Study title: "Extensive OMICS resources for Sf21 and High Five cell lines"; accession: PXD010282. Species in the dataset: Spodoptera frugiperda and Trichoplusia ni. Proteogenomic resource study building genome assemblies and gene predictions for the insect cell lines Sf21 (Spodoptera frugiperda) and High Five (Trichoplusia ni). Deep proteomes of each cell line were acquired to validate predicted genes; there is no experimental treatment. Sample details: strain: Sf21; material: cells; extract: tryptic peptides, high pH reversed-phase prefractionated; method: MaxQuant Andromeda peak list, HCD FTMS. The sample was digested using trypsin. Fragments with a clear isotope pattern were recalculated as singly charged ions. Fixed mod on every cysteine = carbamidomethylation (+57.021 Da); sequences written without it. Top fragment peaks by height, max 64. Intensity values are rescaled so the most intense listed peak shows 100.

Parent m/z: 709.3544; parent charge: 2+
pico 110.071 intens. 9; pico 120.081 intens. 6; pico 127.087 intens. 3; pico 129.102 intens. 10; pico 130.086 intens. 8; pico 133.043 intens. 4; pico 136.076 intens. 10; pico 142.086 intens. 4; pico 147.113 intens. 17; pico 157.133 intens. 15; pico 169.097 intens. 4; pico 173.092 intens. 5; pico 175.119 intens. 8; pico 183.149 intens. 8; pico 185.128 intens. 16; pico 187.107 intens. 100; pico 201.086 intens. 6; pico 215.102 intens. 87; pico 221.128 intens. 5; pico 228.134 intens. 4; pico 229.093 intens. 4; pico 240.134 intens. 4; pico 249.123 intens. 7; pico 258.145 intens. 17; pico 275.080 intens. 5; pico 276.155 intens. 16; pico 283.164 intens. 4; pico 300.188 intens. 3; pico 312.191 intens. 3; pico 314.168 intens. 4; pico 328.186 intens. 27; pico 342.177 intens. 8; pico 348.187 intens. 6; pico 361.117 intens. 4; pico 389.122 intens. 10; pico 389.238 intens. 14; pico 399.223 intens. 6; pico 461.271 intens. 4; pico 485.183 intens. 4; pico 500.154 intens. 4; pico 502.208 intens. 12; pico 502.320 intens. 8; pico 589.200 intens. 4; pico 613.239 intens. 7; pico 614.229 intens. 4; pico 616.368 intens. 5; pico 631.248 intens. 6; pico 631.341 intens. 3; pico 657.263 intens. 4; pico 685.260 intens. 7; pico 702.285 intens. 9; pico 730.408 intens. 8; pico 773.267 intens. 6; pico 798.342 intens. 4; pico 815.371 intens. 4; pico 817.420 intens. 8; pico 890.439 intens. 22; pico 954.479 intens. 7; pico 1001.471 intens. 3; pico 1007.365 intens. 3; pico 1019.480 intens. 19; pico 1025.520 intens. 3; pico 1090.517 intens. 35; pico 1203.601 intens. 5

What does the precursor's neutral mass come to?
1416.694 Da, i.e. (m/z − 1.00728) × 2.

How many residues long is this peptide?
It has 12 residues.

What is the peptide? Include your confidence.
DVIAECNNLIEK
Chance of being right: 99%
Lower-ranked matches: none

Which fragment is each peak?
129.102 -> y1-H2O, 130.086 -> y1-NH3, 133.043 -> Imm-C(cam), 147.113 -> y1, 157.133 -> int. IA-CO, 173.092 -> int. AE-CO, 185.128 -> int. IA, 187.107 -> a2, 201.086 -> int. AE, 215.102 -> b2, 228.134 -> int. NL, 229.093 -> int. NN, 258.145 -> y2-H2O, 275.080 -> int. CN, 276.155 -> y2, 300.188 -> a3, 314.168 -> int. IAE, 328.186 -> b3, 342.177 -> int. NNL, 361.117 -> int. AEC, 389.122 -> int. CNN, 389.238 -> y3, 399.223 -> b4, 502.208 -> int. CNNL, 502.320 -> y4, 616.368 -> y5, 730.408 -> y6, 890.439 -> y7, 1001.471 -> y8-H2O, 1019.480 -> y8, 1090.517 -> y9, 1203.601 -> y10